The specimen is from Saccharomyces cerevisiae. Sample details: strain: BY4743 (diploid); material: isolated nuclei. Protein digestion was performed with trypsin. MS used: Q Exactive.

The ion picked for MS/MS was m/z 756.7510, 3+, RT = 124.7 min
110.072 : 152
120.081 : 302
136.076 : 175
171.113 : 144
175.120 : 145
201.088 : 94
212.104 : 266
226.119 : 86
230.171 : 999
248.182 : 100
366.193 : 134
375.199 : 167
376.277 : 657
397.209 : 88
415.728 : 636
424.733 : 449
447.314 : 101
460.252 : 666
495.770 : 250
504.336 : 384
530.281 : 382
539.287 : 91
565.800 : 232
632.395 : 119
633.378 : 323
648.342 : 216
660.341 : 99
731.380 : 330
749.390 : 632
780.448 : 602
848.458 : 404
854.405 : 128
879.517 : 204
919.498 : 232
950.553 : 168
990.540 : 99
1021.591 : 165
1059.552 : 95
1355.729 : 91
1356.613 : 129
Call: (+229.16)-STTETVAASAVAAVFEQK(+229.16)
Confidence: 0.99
Alternatives: none close
Modifications: a TMT 6/10/11-plex tag on the N-terminus and a TMT 6/10/11-plex tag on K18
Formula: C94[13C]8H168N22[15N]2O33
Calculated monoisotopic mass: 2267.2415 Da
Intensity explained: 55%
Bond coverage: 12 of 17
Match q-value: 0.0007
Protein: Pyruvate kinase 1 (CDC19, P00549)
Protein positions: 377-394
Specificity: one end was not made by the enzyme
Peaks accounted for:
y1+	376.277
y2+	504.336
y3+	633.378
y4+	780.448
y5+	879.517
y6+	950.553
y7+	1021.591
b4+	648.342
b5+	749.390
b6+	848.458
b7+	919.498
b8+	990.540
b5-H2O+	731.380
b9-H2O+	1059.552
VA internal	171.113
imm F	120.081
cleaved tag	230.171